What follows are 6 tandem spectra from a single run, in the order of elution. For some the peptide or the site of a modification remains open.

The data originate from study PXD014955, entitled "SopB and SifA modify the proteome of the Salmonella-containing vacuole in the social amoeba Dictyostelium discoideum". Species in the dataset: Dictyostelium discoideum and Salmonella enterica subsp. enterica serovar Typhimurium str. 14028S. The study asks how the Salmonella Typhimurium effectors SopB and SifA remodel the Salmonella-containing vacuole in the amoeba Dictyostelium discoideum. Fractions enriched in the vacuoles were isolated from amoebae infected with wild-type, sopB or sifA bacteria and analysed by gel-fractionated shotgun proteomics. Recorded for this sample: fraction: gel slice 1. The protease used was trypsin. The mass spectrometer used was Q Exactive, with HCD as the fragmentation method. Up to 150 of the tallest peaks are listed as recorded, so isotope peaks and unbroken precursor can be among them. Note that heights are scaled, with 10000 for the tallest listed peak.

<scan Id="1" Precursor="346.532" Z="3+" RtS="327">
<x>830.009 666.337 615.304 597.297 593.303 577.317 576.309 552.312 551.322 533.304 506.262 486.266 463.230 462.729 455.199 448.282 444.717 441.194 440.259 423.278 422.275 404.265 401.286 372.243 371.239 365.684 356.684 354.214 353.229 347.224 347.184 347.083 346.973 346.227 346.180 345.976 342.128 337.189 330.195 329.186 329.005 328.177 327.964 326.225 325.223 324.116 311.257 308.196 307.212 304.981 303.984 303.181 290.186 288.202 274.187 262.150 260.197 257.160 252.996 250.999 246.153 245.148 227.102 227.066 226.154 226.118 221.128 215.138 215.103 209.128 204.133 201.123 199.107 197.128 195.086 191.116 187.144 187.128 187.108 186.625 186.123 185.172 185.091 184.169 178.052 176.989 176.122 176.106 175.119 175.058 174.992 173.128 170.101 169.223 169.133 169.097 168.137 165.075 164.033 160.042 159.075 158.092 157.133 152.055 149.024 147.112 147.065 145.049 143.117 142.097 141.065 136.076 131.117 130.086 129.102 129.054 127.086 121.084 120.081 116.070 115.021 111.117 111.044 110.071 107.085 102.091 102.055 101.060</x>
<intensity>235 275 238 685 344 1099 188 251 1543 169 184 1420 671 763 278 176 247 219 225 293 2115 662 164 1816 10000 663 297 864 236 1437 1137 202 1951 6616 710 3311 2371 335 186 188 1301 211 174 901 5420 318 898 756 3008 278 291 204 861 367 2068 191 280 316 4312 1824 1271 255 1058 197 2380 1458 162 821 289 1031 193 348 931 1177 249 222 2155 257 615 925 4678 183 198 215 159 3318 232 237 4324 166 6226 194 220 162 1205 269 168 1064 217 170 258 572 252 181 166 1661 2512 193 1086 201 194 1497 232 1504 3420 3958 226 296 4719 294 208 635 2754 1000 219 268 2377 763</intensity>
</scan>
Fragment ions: 175.119 = y1 +R; 274.187 = y2 +V; 371.239 = y3 +P; 186.123 = y3++; 486.266 = y4 +D; 615.304 = y5 +E; 356.684 = y6++ +P; 226.154 = b2 +KP; 325.223 = b3 +V; 422.275 = b4 +P; 551.322 = b5 +E; 666.337 = b6 +D; 158.092 = y1-NH3; 257.160 = y2-NH3; 353.229 = y3-H2O; 354.214 = y3-NH3; 597.297 = y5-H2O; 209.128 = b2-NH3; 307.212 = b3-H2O; 308.196 = b3-NH3; 404.265 = b4-H2O; 533.304 = b5-H2O; 324.116 = int PED-H2O; 342.128 = int PED; 441.194 = int VPED; 102.055 = imm E; 176.122 = y1 13C; 186.625 = y3++ 13C; 187.128 = y3++ 13C2; 326.225 = b3 13C; 372.243 = y3 13C; 423.278 = b4 13C
What it could be:
1. KPVPEDPVR as its M+1 isotope (firm)

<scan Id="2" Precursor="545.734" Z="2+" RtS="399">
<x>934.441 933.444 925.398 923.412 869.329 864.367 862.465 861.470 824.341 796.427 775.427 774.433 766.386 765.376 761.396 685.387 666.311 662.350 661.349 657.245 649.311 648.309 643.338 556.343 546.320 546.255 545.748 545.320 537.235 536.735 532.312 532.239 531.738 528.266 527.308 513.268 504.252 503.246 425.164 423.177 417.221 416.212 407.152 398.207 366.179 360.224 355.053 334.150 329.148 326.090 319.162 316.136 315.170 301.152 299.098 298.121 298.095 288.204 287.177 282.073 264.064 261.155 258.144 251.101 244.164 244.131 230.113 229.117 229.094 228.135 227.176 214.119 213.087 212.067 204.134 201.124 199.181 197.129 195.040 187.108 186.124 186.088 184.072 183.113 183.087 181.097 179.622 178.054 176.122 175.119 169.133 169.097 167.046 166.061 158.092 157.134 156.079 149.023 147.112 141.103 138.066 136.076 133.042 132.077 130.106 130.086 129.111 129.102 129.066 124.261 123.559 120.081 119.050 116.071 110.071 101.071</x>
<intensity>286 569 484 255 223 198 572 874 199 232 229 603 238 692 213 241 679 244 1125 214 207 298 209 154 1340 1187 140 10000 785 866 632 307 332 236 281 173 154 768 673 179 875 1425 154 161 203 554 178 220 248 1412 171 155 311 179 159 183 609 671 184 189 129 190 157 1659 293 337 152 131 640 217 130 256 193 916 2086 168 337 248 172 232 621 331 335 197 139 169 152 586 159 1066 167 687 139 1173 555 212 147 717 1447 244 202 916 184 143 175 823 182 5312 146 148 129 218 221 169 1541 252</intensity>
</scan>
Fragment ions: 147.112 = y1 +K; 204.134 = y2 +G; 319.162 = y3 +D; 416.212 = y4 +P; 503.246 = y5 +S; 666.311 = y6 +Y; 765.376 = y7 +V; 925.398 = y8 +C(cam); 166.061 = b1 +(fo)-H; 326.090 = b2 +C(cam); 425.164 = b3 +V; 129.102 = y1-H2O; 130.086 = y1-NH3; 186.124 = y2-H2O; 187.108 = y2-NH3; 301.152 = y3-H2O; 398.207 = y4-H2O; 648.309 = y6-H2O; 407.152 = b3-H2O; 657.245 = b5-H2O; 869.329 = b7-H2O; 138.066 = a1; 298.095 = a2; 536.735 = precursor-H2O++; 110.071 = imm H; 133.042 = imm C(cam); 136.076 = imm Y; 130.106 = y1-H2O 13C; 299.098 = a2 13C; 504.252 = y5 13C; 537.235 = precursor-H2O++ 13C; 649.311 = y6-H2O 13C; 766.386 = y7 13C
What it could be:
1. (fo)-HC(cam)VYSPDGK (good)

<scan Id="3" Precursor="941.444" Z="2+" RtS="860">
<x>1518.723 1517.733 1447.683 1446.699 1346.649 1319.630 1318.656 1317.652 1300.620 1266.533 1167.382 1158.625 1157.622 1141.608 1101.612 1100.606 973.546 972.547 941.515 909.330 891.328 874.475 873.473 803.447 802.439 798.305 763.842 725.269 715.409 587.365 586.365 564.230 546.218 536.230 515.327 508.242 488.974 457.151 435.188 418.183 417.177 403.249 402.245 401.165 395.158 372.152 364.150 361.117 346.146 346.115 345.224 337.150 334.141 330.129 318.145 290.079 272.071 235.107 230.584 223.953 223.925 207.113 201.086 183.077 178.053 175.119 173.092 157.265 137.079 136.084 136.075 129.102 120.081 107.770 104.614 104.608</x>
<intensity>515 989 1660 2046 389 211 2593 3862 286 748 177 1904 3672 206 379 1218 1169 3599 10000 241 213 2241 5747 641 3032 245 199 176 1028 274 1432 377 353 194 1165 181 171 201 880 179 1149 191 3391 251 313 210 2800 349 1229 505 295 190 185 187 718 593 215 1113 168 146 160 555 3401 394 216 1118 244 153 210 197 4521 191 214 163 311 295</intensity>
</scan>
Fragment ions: 175.119 = y1 +R; 345.224 = y3 +GI; 402.245 = y4 +G; 515.327 = y5 +I; 586.365 = y6 +A; 715.409 = y7 +E; 802.439 = y8 +S; 873.473 = y9 +A; 972.547 = y10 +V; 1100.606 = y11 +Q; 1157.622 = y12 +G; 1317.652 = y13 +C(cam); 1446.699 = y14 +E; 1517.733 = y15 +A; 201.086 = b2 +EA; 364.150 = b3 +Y; 435.188 = b4 +A; 564.230 = b5 +E; 909.330 = b8 +C(cam)GQ; 1300.620 = y13-NH3; 183.077 = b2-H2O; 417.177 = b4-H2O; 546.218 = b5-H2O; 891.328 = b8-H2O; 173.092 = a2; 536.230 = a5; 207.113 = int AY-CO; 235.107 = int AY; 272.071 = int EC(cam)-H2O; 290.079 = int EC(cam); 346.115 = int C(cam)GQ; 361.117 = int AEC(cam); 136.075 = imm Y; 137.079 = imm Y 13C; 403.249 = y4 13C; 418.183 = b4-H2O 13C; 587.365 = y6 13C; 803.447 = y8 13C; 874.475 = y9 13C; 973.546 = y10 13C; 1101.612 = y11 13C; 1158.625 = y12 13C; 1318.656 = y13 13C
What it could be:
1. EAYAEC(cam)GQVASEAIGGIR as its M+1 isotope (firm)

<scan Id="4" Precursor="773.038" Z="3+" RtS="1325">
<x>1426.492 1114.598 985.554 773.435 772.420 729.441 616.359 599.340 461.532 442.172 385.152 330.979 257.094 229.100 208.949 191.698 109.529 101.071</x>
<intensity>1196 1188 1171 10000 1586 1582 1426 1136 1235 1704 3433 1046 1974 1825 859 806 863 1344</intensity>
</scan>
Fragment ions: 616.359 = y5; 729.441 = y6 +L; 985.554 = y8 +QQ; 1114.598 = y9 +E; 257.094 = b2 +C(pyrocam)L; 385.152 = b3 +Q; 442.172 = b4 +G; 599.340 = y5-NH3; 229.100 = a2; 101.071 = imm Q
What it could be:
1. C(pyrocam)LQGESSSSLGNEQQLQDLLK (tentative)

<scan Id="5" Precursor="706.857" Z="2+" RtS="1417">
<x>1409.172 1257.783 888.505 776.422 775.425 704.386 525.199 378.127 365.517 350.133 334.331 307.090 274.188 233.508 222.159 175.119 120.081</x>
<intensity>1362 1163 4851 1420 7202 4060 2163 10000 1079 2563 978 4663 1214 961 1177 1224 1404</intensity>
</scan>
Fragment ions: 175.119 = y1 +R; 704.386 = y6; 775.425 = y7 +A; 888.505 = y8 +L; 307.090 = b2 +(fo)-YD; 378.127 = b3 +A; 525.199 = b4 +F; 350.133 = a3; 120.081 = imm F; 776.422 = y7 13C
What it could be:
1. (fo)-YDAFLASESILR (good)

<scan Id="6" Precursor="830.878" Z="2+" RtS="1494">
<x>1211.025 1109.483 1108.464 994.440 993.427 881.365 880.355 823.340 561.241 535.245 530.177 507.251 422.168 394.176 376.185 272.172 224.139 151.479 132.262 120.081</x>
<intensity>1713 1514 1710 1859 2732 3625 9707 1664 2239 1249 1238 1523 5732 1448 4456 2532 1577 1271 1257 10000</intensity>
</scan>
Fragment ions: 272.172 = y2 +PR; 561.241 = y4 +C(cam)E; 823.340 = y6 +FD; 880.355 = y7 +G; 993.427 = y8 +L; 1108.464 = y9 +D; 422.168 = b3-NH3; 535.245 = b4-NH3; 376.185 = int FLD; 120.081 = imm F; 881.365 = y7 13C
What it could be:
1. QYFLDLGFDC(cam)EPR as its M+1 isotope (tentative)
2. QYFIDLGFDC(cam)EPR as its M+1 isotope (tentative)